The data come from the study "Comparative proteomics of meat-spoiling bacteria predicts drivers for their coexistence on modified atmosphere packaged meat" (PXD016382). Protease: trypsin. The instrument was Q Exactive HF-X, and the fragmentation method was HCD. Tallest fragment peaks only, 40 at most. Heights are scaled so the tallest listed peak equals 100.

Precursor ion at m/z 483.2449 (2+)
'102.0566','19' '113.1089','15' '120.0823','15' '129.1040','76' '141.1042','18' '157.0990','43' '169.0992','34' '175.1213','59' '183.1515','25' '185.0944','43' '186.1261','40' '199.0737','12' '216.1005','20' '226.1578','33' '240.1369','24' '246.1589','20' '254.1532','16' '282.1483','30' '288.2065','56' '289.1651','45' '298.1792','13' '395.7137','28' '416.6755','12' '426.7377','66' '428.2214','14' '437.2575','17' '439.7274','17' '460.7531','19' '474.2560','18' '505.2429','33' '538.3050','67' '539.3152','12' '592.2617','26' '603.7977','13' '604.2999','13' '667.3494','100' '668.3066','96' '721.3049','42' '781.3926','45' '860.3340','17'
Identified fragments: y1 +R (175.1213); y2 +N (289.1651); y4 +TD (505.2429); y5 +Y (668.3066); y6 +I (781.3926); y7++ +P (439.7274); b2 +SP (185.0944); b3 +I (298.1792); a2 (157.0990)
Candidate: SPIYTDNR
Conf.: very strong, 99%
Theoretical neutral mass: 964.4614 Da
Matched intensity: 30%
Bond coverage: 6 of 7
Measured neutral mass: 964.475 Da